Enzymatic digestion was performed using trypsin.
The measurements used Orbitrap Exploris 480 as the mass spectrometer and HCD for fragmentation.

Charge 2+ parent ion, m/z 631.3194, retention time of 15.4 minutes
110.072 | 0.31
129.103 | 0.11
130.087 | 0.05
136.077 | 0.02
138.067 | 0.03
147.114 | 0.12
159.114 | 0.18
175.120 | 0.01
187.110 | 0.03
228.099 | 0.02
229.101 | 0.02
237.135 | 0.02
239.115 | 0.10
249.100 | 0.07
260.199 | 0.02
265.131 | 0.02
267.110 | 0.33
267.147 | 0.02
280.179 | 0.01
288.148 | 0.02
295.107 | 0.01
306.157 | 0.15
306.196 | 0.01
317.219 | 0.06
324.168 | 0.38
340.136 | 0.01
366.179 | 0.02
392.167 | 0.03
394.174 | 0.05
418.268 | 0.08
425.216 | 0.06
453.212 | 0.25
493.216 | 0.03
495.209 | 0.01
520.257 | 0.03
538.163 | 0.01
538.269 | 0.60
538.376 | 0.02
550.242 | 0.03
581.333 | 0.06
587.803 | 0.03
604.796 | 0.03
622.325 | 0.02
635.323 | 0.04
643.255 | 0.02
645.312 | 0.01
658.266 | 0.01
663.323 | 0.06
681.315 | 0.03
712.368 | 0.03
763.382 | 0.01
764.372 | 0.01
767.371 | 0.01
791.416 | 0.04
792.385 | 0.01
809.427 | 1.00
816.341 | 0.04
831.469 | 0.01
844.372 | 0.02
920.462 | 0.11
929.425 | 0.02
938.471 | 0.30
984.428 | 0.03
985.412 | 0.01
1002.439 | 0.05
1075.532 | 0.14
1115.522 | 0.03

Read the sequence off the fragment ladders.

The neutral mass calculated from the precursor m/z 631.3194 and charge 2+ is 1260.624 Da.

y series, reading in from the C-terminus, initial value water plus a proton (19.018):
y1 147.114: +128.096 = K
y2 260.199: +113.085 = L/I
y3 317.219: +57.020 = G
y4 418.268: +101.049 = T
y5 581.333: +163.065 = Y
y6 712.368: +131.035 = M
y7 809.427: +97.059 = P
y8 938.471: +129.044 = E
y9 1075.532: +137.061 = H
From the last y ion to the intact peptide (MH+): 186.10 = a gap that could be S + V

The b-ion series, read from the N-terminus, with a start of 1.007 (one proton):
b2 187.110: +186.103 = a gap that could be S + V
b3 324.168: +137.058 = H
b4 453.212: +129.044 = E
b ion 844.372: +391.160 = residues not identified by this step
b ion 1002.439: +158.067 = a gap that could be A + S, or G + T
b ion 1115.522: +113.083 = L/I
Whole peptide (MH+, less water) minus the last b ion: 128.10 = K

That gives [gap 186.103]HEPMYTGLK; these steps do not settle the rest. Mass does not tell L from I, so L stands for either.

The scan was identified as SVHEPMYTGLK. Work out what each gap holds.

186.103 Da is SV, whose residues add up to 186.100.
Calculated mass 1260.617 Da; observed 1260.624 Da.

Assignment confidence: 99%
What each peak is: y7+ 809.427, y9++ 538.269, b3+ 324.168, int HE 267.110, immonium H 110.072, y8+ 938.471, b4+ 453.212, a2+ 159.114, b3-H2O+ 306.157, y9+ 1075.532, y1+ 147.114, y8-H2O+ 920.462, y1-H2O+ 129.103, int HE-CO 239.115, y4+ 418.268, int HE-H2O 249.100, y5+ 581.333, a4+ 425.216, int PMYTGL 663.323, y3+ 317.219, y1-NH3+ 130.087, b9+ 1002.439, y7-H2O+ 791.416, y6+ 712.368, b2+ 187.110, b10+ 1115.522, y10++ 587.803, int PMY 392.167, b9-H2O+ 984.428, int PMYT 493.216, int VH 237.135, y2+ 260.199, b7+ 844.372, int PM 229.101, int VHE 366.179, immonium Y 136.077